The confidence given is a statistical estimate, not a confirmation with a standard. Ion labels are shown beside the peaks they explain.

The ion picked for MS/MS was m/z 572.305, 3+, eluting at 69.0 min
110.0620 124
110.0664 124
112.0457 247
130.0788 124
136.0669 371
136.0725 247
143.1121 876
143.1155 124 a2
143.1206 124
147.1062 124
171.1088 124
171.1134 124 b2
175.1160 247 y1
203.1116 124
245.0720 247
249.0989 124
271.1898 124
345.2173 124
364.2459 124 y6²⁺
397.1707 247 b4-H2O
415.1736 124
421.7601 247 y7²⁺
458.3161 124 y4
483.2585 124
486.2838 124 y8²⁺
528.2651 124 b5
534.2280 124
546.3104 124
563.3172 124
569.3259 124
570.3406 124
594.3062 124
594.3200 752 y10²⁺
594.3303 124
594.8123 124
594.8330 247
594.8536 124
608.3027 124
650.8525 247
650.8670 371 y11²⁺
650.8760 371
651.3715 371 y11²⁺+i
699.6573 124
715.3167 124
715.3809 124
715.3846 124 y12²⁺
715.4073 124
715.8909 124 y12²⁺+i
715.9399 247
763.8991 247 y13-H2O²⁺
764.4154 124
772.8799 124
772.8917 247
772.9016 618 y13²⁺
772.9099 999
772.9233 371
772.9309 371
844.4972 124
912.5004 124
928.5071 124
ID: GLDELSEEDRLIVAR
Chance of being right: 0.99
Formula: C72H123N21O27; Theoretical neutral mass: 1713.8897 Da; Matched intensity: 31%; Bonds covered: 9 of 14; From protein: ATP synthase subunit beta, chloroplastic (atpB, P06541); Organism: Chlamydomonas reinhardtii; Cleavage: one end was not made by the enzyme; Order not fixed by the main ion series: G1-L2, S6-E7, R10-L11, I12-A14

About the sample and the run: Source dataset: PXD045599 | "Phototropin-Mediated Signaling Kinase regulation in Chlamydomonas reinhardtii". The sample comes from Chlamydomonas reinhardtii. Enzyme: trypsin. Source instrument: TripleTOF 5600.